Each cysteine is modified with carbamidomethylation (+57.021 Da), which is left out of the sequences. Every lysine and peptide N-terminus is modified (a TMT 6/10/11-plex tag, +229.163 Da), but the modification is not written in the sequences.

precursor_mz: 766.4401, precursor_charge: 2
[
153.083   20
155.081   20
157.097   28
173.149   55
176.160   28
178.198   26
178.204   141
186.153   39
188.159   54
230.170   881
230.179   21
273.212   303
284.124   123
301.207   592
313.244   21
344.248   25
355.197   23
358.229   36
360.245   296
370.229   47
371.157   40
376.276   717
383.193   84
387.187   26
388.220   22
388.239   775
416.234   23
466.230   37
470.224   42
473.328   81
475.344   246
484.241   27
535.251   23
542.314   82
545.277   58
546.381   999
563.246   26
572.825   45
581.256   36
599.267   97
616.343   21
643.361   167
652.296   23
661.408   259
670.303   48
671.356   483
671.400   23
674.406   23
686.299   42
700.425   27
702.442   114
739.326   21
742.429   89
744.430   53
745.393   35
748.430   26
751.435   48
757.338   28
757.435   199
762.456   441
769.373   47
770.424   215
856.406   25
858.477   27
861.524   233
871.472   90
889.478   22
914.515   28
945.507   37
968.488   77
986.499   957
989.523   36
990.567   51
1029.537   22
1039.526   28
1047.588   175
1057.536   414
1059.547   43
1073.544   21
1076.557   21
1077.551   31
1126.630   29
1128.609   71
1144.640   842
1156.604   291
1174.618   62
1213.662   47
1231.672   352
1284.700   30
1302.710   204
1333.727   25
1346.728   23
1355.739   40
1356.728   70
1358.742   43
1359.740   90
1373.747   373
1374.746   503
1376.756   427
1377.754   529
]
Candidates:
1. ASPGEVTDAVK	very high, 99%
Monoisotopic mass: 1530.8659 Da
Share of listed intensity explained: 73%
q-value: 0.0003
Source protein: 1,5-anhydro-D-fructose reductase (Akr1e2, Q9DCT1)
Organism: Mus musculus
Observed mass: 1530.866 Da
Interpreted peaks: y1 at 376.276, y2 at 475.344, y3 at 546.381, y4 at 661.408, y5 at 762.456, y6 at 861.524, y7 at 990.567, y8 at 1047.588, y9 at 1144.640, y9^2+ at 572.825, y10 at 1231.672, y10^2+ at 616.343, b1 at 301.207, b2 at 388.239, b4 at 542.314, b5 at 671.356, b6 at 770.424, b7 at 871.472, b8 at 986.499, b9 at 1057.536, b10 at 1156.604, y9-H2O at 1126.630, y10-H2O at 1213.662, b2-H2O at 370.229, b8-H2O at 968.488, b9-H2O at 1039.526, a1 at 273.212, a2 at 360.245, a5 at 643.361, a6 at 742.429, a9 at 1029.537, a10 at 1128.609, precursor-H2O^2+ at 757.435, int PG at 155.081, int PGE at 284.124, int SPGE at 371.157, int PGEV at 383.193, int GEVT at 387.187, int PGEVT at 484.241, int PGEVTD at 599.267, tag ion at 230.170

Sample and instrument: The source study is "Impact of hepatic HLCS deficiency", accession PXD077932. Species of origin: Mus musculus. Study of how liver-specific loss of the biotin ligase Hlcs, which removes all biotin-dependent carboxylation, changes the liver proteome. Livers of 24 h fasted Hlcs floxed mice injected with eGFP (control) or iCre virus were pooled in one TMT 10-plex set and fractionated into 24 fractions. Proteins were proteolysed with trypsin. Spectra were acquired by HCD fragmentation; the instrument was Orbitrap Fusion Lumos.